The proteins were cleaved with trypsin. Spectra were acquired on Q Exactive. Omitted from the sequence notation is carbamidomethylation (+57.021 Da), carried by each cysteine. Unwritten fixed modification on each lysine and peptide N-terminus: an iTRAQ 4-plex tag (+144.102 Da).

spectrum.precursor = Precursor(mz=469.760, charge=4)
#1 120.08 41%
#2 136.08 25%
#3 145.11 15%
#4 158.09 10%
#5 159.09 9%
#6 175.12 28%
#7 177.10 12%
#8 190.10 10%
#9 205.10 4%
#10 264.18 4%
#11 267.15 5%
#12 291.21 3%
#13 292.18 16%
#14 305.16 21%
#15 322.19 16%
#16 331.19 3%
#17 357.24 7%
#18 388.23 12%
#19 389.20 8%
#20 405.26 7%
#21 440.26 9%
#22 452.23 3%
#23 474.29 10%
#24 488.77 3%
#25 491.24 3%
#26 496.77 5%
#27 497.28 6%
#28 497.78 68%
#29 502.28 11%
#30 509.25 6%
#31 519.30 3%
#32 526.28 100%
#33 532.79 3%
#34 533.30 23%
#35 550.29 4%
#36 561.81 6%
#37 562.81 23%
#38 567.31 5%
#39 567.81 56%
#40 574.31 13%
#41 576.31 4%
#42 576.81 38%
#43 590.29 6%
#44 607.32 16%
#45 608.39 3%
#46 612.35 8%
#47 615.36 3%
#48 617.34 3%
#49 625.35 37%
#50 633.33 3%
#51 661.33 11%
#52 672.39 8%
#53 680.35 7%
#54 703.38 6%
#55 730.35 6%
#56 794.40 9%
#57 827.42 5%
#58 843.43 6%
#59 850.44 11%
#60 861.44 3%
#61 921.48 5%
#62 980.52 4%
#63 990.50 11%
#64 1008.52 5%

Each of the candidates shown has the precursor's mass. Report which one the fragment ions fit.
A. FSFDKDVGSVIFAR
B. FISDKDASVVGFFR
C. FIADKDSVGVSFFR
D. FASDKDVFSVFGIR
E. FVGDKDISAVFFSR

Option B.

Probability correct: 99%
Ions assigned: 175.12 (y1) | 322.19 (y2) | 526.28 (y4) | 625.35 (y5) | 292.18 (b1) | 405.26 (b2) | 607.32 (b4) | 440.26 (b5^2) | 497.78 (b6^2) | 533.30 (b7^2) | 576.81 (b8^2) | 158.09 (y1-17) | 305.16 (y2-17) | 452.23 (y3-17) | 509.25 (y4-17) | 474.29 (b3-18) | 488.77 (b6-18^2) | 567.81 (b8-18^2) | 617.34 (b9-18^2) | 264.18 (a1) | 177.10 (internal-GF-28) | 205.10 (internal-GF) | 388.23 (internal-DK) | 590.29 (internal-SDKD) | 120.08 (imm(F)) | 145.11 (cleaved tag)